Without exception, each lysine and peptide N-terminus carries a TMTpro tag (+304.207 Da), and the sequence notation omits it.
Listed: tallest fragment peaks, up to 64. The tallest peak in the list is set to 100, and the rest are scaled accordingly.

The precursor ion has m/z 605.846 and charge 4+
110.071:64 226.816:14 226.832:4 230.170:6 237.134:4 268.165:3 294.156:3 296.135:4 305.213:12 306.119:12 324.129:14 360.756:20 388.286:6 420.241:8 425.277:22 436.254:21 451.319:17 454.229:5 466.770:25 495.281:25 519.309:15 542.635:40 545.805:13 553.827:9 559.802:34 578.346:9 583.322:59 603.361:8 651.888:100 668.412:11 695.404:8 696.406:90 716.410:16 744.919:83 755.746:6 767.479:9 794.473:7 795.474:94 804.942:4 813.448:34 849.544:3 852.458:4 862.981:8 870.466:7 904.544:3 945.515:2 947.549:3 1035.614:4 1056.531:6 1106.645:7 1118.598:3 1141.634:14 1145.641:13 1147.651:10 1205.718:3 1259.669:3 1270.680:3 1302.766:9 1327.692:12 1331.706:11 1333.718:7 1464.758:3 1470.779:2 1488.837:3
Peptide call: MFLVHGEPVAADELRK
Est. probability: 99%
Chemical formula: C97[13C]14H180N24[15N]4O29S; Monoisotopic mass: 2419.3543 Da; Matched intensity: 81%; Backbone bonds with an ion: 13 of 15; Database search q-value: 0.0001; Species: Bdellovibrio bacteriovorus; Neutral mass: 2419.355 Da; Order not fixed by the main ion series: A11-D12, L14-R15
Ions assigned: 110.07 is imm. H, 237.13 is internal-VH, 268.17 is internal-PVA, 294.16 is internal-VHG, 305.21 is cleaved tag, 306.12 is internal-HGE-H2O, 324.13 is internal-HGE, 360.76 is y3++, 425.28 is y4++, 436.25 is b1, 451.32 is y1, 454.23 is internal-PVAAD, 466.77 is b5++, 495.28 is b6++, 542.64 is y12+++, 553.83 is y7++, 559.80 is b7++, 583.32 is b2, 603.36 is y8++, 651.89 is y9++, 668.41 is a3, 696.41 is b3, 716.41 is y10++, 744.92 is y11++, 767.48 is a4, 795.47 is b4, 804.94 is y12-NH3++, 813.45 is y12++, 849.54 is y4, 862.98 is y13++, 947.55 is y5-NH3, 1035.61 is y6, 1106.65 is y7, 1118.60 is b7, 1205.72 is y8, 1302.77 is y9, 1488.84 is y11

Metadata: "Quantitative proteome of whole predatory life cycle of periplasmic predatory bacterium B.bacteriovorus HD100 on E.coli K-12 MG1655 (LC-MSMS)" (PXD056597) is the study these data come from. The biological material was derived from Bdellovibrio bacteriovorus HD100. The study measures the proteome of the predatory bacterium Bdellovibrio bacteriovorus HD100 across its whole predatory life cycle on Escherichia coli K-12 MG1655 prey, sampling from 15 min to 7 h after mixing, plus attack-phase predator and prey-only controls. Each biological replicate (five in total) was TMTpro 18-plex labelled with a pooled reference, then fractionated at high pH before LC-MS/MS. The sample: strain: HD100 and K-12 MG1655; material: cell pellet; genotype: wild type; medium: Ca/HEPES buffer. The enzyme used for digestion was trypsin. The instrument was Orbitrap Fusion Lumos.